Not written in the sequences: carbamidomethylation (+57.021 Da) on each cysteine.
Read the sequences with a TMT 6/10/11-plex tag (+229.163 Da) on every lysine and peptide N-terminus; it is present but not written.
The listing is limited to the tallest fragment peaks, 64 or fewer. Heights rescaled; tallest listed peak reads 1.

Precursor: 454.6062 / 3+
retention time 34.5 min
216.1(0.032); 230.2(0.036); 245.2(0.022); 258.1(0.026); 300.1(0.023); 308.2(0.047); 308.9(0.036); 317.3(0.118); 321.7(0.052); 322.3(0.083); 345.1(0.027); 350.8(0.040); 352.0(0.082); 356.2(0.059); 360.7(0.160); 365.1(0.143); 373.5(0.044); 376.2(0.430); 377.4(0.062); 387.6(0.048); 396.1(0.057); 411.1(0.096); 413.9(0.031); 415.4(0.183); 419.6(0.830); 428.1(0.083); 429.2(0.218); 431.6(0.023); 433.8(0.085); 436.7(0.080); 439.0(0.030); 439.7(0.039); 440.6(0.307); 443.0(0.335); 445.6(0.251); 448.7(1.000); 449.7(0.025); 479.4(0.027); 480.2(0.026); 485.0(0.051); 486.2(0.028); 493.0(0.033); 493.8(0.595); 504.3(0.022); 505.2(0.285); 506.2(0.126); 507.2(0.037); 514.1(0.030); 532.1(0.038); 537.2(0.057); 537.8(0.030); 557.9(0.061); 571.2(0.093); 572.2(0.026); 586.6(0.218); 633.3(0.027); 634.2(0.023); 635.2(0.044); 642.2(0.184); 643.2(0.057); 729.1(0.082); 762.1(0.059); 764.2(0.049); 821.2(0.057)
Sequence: ELVASQEK (confidence 99%)
Theoretical neutral mass: 1360.7968 Da; Error: -0.0 ppm; Backbone bonds with an ion: 6 of 7; Protein's organism: Mus musculus; Order taken from the database: E1-L2
Peak assignments:
y1 +K 376.2
y2 +E 505.2
y3 +Q 633.3
y3++ 317.3
y4++ +S 360.7
y5++ +A 396.1
y6++ +V 445.6
b3 +ELV 571.2
b4 +A 642.2
b5 +S 729.1
b5++ 365.1
b6++ +Q 429.2
b7++ +E 493.8
y6-H2O++ 436.7
precursor-H2O+++ 448.7
y1 iso1 377.4
y2 iso1 506.2
b3 iso1 572.2
b4 iso1 643.2

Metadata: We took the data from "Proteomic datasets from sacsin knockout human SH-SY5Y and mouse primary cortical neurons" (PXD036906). The origin of the sample is Mus musculus. The sample was digested using trypsin. Dissociation method: CID. Expect fragment mass errors of up to 0.5 m/z.